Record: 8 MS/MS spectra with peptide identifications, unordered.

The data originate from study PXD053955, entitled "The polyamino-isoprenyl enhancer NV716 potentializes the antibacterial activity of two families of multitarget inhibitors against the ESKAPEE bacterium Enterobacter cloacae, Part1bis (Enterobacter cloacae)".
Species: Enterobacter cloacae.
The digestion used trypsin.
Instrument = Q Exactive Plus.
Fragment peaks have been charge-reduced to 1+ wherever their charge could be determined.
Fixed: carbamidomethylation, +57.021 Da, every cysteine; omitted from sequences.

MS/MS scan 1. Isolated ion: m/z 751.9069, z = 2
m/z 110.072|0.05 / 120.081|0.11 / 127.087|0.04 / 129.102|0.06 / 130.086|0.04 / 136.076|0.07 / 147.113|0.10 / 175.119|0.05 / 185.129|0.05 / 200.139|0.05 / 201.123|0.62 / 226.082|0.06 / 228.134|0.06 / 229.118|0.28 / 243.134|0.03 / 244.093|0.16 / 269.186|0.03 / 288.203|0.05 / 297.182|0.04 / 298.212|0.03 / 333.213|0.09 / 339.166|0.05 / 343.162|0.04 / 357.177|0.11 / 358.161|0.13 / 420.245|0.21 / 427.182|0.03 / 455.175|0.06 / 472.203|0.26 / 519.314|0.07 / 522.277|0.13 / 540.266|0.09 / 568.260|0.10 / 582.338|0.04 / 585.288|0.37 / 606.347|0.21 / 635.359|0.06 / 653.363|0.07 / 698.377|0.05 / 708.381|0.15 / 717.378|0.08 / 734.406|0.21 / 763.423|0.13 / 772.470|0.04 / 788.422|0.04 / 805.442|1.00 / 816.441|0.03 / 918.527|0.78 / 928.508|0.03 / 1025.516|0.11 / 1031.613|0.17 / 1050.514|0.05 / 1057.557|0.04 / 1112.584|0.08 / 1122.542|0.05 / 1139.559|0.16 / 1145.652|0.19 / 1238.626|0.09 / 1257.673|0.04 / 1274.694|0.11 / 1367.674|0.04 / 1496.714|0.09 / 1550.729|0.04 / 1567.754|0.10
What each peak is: 147.113 = y1 +K | 333.213 = y3 +SV | 420.245 = y4 +S | 519.314 = y5 +V | 606.347 = y6 +S | 734.406 = y7 +Q | 805.442 = y8 +A | 918.527 = y9 +I | 1031.613 = y10 +L | 1145.652 = y11 +N | 1274.694 = y12 +E | 229.118 = b2 +DI | 358.161 = b3 +E | 472.203 = b4 +N | 585.288 = b5 +L | 698.377 = b6 +I | 129.102 = y1-H2O | 130.086 = y1-NH3 | 717.378 = y7-NH3 | 788.422 = y8-NH3 | 1257.673 = y12-NH3 | 455.175 = b4-NH3 | 568.260 = b5-NH3 | 201.123 = a2 | 185.129 = int(IA) | 200.139 = int(NL-CO) | 226.082 = int(EN-H2O) | 228.134 = int(NL) | 243.134 = int(IE) | 244.093 = int(EN) | 298.212 = int(LIA) | 339.166 = int(IEN-H2O) | 357.177 = int(IEN)
Shortlist:
  DIENLIAQSVSSVK, 99%
PTMs: none
Elemental formula: C64H111N17O24
Calculated mass: 1501.7988 Da
Precursor mass error: +0.3 ppm
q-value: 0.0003
Observed mass: 1501.799 Da
Order not fixed by the main ion series: D1-I2, S12-V13

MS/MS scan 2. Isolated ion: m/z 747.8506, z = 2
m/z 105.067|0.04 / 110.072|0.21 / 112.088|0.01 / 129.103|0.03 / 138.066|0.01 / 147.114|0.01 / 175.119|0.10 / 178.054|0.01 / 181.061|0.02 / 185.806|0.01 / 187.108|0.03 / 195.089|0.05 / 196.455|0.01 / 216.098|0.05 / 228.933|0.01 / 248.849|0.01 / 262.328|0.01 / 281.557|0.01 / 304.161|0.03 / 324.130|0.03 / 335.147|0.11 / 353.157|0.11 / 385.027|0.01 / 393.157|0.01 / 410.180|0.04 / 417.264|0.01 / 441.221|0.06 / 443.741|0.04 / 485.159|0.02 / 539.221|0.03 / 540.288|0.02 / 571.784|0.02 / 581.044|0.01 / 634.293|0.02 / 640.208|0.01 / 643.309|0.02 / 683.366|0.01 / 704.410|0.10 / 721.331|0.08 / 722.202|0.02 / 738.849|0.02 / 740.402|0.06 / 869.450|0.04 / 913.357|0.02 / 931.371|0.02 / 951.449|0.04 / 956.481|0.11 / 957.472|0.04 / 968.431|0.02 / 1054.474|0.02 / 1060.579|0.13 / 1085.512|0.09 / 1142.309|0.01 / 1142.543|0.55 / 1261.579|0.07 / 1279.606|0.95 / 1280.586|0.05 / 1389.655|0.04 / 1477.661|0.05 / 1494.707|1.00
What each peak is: 175.119 = y1 +R | 304.161 = y2 +E | 441.221 = y3 +H | 540.288 = y4 +V | 740.402 = y6 +SI | 869.450 = y7 +E | 956.481 = y8 +S | 1142.543 = y10 +GE | 1279.606 = y11 +H | 216.098 = b2 +SQ | 353.157 = b3 +H | 410.180 = b4 +G | 539.221 = b5 +E | 1054.474 = b10 | 1389.655 = y12-H2O | 335.147 = b3-H2O | 393.157 = b4-NH3 | 738.849 = p-H2O++ | 195.089 = int(HG) | 324.130 = int(HGE) | 110.072 = imm. H | 112.088 = imm. R-NH3
Shortlist:
  SQHGESESIVHER, 99%
PTMs: none
Elemental formula: C60H95N21O24
Calculated mass: 1493.6859 Da
Precursor mass error: +0.5 ppm
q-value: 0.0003
Protein's organism: Homo sapiens
Observed mass: 1493.687 Da
Order not fixed by the main ion series: S1-Q2, S8-I9

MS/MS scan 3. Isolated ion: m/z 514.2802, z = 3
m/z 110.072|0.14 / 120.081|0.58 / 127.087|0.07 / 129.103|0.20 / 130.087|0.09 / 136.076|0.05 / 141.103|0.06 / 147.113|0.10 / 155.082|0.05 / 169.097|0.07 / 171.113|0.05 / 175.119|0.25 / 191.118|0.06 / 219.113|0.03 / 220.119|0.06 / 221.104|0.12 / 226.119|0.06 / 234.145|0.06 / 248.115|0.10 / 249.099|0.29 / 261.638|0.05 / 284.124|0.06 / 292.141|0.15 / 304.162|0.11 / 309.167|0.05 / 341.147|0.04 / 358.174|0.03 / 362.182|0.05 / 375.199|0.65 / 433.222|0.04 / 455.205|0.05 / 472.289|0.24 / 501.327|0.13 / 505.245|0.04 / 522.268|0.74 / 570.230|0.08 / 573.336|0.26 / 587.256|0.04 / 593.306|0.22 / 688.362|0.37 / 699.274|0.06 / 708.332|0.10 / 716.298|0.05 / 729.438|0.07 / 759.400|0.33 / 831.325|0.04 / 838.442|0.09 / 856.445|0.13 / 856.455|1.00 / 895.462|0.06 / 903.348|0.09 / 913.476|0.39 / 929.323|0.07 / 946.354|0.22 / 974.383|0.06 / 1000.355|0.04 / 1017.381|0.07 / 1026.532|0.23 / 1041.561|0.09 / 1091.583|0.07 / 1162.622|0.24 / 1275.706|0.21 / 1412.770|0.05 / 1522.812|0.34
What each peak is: 147.113 = y1 +K | 234.145 = y2 +S | 1091.583 = y10 | 1162.622 = y11 +A | 1275.706 = y12 +I | 1412.770 = y13 +H | 129.103 = y1-H2O | 130.087 = y1-NH3 | 248.115 = b2-H2O | 249.099 = b2-NH3 | 362.182 = b3-NH3 | 433.222 = b4-NH3 | 1041.561 = b10-H2O | 110.072 = imm. H | 120.081 = imm. F
Shortlist:
  QHIAALGRPDFTSK, 90%
PTMs: none
Elemental formula: C68H109N21O20
Calculated mass: 1539.8158 Da
Precursor mass error: +1.9 ppm
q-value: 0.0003
Protein's organism: Enterobacter cloacae
Observed mass: 1539.819 Da
Order not fixed by the main ion series: A5-T12

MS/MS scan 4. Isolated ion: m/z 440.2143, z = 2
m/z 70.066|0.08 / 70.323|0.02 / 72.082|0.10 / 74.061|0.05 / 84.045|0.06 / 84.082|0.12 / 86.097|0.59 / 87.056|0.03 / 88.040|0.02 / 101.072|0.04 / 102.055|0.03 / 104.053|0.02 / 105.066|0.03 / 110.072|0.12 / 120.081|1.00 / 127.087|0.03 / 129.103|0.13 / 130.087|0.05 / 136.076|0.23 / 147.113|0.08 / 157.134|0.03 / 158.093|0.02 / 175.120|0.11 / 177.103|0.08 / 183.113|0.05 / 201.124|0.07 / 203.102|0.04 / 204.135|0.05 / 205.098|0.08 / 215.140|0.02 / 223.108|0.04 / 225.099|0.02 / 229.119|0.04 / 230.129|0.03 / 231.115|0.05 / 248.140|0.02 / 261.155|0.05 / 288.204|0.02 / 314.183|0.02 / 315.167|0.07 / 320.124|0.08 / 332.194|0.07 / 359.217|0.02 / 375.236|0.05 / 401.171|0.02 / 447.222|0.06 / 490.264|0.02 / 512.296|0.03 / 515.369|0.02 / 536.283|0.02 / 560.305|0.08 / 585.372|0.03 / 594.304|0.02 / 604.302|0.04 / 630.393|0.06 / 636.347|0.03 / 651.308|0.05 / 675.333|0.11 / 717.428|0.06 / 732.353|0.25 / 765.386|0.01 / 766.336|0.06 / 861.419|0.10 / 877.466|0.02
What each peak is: 147.113 = y1 +K | 204.135 = y2 +G | 332.194 = y3 +Q | 447.222 = y4 +D | 560.305 = y5 +L | 675.333 = y6 +D | 732.353 = y7 +G | 205.098 = b2 +FG | 320.124 = b3 +D | 129.103 = y1-H2O | 130.087 = y1-NH3 | 314.183 = y3-H2O | 315.167 = y3-NH3 | 177.103 = a2 | 201.124 = int(DL-CO) | 229.119 = int(DL) | 84.045 = imm. Q-NH3 | 84.082 = imm. K-NH3 | 86.097 = imm. L/I | 88.040 = imm. D | 101.072 = imm. Q | 120.081 = imm. F
Shortlist:
  FGDLDQGK, 99%
PTMs: none
Elemental formula: C38H58N10O14
Calculated mass: 878.4134 Da
Precursor mass error: +0.7 ppm
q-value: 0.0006
Protein's organism: Enterobacter cloacae
Observed mass: 878.414 Da
Order not fixed by the main ion series: none

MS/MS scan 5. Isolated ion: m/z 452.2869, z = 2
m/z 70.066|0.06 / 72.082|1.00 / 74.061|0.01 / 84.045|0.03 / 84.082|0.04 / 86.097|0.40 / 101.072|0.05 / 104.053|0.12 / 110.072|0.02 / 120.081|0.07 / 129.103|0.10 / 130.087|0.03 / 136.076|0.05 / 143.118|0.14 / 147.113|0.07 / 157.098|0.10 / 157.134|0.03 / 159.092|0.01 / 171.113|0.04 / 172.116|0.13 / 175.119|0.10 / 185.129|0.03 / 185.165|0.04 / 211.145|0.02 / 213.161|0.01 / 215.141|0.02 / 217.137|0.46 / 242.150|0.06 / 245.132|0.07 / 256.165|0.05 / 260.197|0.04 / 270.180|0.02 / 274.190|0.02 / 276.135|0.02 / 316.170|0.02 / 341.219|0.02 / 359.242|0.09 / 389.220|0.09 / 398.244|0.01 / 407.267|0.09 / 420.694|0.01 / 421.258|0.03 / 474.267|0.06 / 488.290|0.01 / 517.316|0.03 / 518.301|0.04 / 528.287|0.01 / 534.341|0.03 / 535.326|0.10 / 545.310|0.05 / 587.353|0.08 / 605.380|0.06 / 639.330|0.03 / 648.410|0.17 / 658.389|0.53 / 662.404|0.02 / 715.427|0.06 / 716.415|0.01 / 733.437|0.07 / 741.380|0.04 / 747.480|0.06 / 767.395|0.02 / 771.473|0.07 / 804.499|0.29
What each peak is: 147.113 = y1 +K | 260.197 = y2 +I | 407.267 = y3 +F | 535.326 = y4 +Q | 648.410 = y5 +I | 747.480 = y6 +V | 804.499 = y7 +G | 157.098 = b2 +VG | 256.165 = b3 +V | 130.087 = y1-NH3 | 517.316 = y4-H2O | 518.301 = y4-NH3 | 129.103 = a2 | 185.165 = int(VI-CO) | 213.161 = int(VI) | 242.150 = int(IQ) | 270.180 = int(GVI) | 276.135 = int(QF) | 341.219 = int(VIQ) | 389.220 = int(IQF) | 398.244 = int(GVIQ) | 488.290 = int(VIQF) | 72.082 = imm. V | 84.045 = imm. Q-NH3 | 84.082 = imm. K-NH3 | 86.097 = imm. L/I | 101.072 = imm. Q | 120.081 = imm. F
Shortlist:
  VGVIQFIK, 99%
PTMs: none
Elemental formula: C44H74N10O10
Calculated mass: 902.5589 Da
Precursor mass error: +0.3 ppm
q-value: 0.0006
Observed mass: 902.559 Da
Order not fixed by the main ion series: none

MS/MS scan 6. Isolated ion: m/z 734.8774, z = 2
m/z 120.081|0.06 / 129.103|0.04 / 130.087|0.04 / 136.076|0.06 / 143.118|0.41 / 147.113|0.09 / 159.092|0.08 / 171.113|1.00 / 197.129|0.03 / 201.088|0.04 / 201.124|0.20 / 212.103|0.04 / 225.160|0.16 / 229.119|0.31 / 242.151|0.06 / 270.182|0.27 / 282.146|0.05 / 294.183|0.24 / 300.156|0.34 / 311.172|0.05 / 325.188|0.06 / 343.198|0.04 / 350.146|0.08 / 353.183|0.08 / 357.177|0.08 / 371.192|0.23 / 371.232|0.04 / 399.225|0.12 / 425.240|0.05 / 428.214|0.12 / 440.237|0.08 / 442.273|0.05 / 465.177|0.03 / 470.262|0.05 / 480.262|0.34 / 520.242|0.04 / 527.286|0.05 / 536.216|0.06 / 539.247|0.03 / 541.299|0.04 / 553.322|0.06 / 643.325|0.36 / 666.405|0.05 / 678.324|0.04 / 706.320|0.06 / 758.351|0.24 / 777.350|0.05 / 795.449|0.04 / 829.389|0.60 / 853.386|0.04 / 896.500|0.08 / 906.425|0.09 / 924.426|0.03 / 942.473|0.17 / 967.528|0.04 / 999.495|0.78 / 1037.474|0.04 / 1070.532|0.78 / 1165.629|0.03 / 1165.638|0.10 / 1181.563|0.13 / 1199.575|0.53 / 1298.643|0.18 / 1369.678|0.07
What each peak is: 147.113 = y1 +K | 294.183 = y2 +F | 480.262 = y3 +W | 643.325 = y4 +Y | 758.351 = y5 +D | 829.389 = y6 +A | 942.473 = y7 +I | 999.495 = y8 +G | 1070.532 = y9 +A | 1199.575 = y10 +E | 1298.643 = y11 +V | 1369.678 = y12 +A | 171.113 = b2 +VA | 270.182 = b3 +V | 399.225 = b4 +E | 470.262 = b5 +A | 527.286 = b6 +G | 129.103 = y1-H2O | 130.087 = y1-NH3 | 1181.563 = y10-H2O | 143.118 = a2 | 371.232 = a4 | 201.088 = int(EA) | 201.124 = int(VE-CO) | 229.119 = int(VE) | 242.151 = int(AGI) | 282.146 = int(AVE-H2O) | 300.156 = int(AVE) | 357.177 = int(VEAG) | 371.192 = int(AVEA) | 465.177 = int(DYW) | 536.216 = int(ADYW) | 120.081 = imm. F | 136.076 = imm. Y | 159.092 = imm. W
Shortlist:
  VAVEAGIADYWFK, 99%
PTMs: none
Elemental formula: C71H101N15O19
Calculated mass: 1467.7398 Da
Precursor mass error: +0.3 ppm
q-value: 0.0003
Observed mass: 1467.740 Da
Order not fixed by the main ion series: none

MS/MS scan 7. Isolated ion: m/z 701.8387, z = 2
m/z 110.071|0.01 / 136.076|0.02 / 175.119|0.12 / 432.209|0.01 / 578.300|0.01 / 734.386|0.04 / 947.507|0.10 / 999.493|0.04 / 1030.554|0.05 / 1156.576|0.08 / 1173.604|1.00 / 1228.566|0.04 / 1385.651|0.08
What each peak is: 175.119 = y1 +R | 734.386 = y6 | 947.507 = y8 +GR | 1173.604 = y10 +PE | 1228.566 = b11 | 1156.576 = y10-NH3 | 578.300 = y10-H2O++
Shortlist:
  NDPEGRPTVFDR, 90%
PTMs: none
Elemental formula: C59H91N19O21
Calculated mass: 1401.6637 Da
Precursor mass error: -0.6 ppm
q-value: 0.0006
Observed mass: 1401.663 Da
Order not fixed by the main ion series: N1-D2, P3-E4, G5-R6, P7-D11

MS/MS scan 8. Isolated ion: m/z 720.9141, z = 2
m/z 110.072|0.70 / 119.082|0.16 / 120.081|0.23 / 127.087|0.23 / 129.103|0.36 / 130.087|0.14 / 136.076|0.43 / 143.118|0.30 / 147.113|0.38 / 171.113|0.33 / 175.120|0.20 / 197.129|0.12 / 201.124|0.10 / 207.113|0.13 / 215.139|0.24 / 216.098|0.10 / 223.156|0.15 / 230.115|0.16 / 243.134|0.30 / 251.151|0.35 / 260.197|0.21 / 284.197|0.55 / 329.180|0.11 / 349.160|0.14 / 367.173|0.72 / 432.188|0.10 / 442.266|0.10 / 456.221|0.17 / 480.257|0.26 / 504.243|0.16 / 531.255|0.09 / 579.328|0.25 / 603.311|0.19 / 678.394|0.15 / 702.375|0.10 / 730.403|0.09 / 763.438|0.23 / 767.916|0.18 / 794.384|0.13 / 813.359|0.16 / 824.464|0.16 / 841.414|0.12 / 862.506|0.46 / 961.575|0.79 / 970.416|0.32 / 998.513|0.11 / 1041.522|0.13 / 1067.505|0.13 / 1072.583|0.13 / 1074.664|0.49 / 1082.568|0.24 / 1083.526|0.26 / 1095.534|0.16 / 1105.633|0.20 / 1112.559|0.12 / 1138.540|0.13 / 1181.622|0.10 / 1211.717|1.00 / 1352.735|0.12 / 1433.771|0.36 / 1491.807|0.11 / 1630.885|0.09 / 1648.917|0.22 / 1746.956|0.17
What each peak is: 147.113 = y1 +K | 260.197 = y2 +I | 763.438 = y6 | 862.506 = y7 +V | 961.575 = y8 +V | 1074.664 = y9 +L | 1211.717 = y10 +H | 230.115 = b2 +TQ | 367.173 = b3 +H | 480.257 = b4 +L | 579.328 = b5 +V | 678.394 = b6 +V | 1082.568 = b9 +FQE | 129.103 = y1-H2O | 130.087 = y1-NH3 | 349.160 = b3-H2O | 223.156 = int(HL-CO) | 251.151 = int(HL) | 504.243 = int(VFQE) | 110.072 = imm. H | 120.081 = imm. F
Shortlist:
  TQHLVVFQEVIK, 99%
PTMs: none
Elemental formula: C67H109N17O18
Calculated mass: 1439.8136 Da
Precursor mass error: -0.0 ppm
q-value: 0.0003
Observed mass: 1439.814 Da
Order not fixed by the main ion series: T1-Q2, F7-E9